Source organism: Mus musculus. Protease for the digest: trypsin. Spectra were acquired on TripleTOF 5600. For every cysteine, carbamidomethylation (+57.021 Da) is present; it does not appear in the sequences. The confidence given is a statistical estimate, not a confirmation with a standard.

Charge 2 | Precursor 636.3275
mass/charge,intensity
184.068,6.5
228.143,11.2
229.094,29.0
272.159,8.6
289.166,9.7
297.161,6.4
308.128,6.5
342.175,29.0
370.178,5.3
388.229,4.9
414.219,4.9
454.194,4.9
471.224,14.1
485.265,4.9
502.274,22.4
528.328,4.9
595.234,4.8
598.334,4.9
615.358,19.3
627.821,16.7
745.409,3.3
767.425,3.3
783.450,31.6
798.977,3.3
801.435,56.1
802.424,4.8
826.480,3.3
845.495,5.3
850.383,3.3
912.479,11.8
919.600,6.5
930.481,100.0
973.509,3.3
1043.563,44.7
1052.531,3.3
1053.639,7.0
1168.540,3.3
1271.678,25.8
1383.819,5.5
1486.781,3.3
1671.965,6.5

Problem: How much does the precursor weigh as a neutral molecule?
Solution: First m/z − 1.00728, then × 2: 1270.640 Da.

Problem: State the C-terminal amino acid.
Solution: Arginine, R.

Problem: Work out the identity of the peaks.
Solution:
mz,ion
289.166,y2
388.229,y3
502.274,y4
615.358,y5
801.435,y6
930.481,y7
1043.563,y8
229.094,b2
342.175,b3
471.224,b4
598.334,y5-NH3
912.479,y7-H2O
454.194,b4-NH3
627.821,parent-NH3++

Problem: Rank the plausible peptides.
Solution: NNIEWLNVNR
Probability correct: 99%
Runners-up: none

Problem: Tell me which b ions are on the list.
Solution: b2, b3 and b4.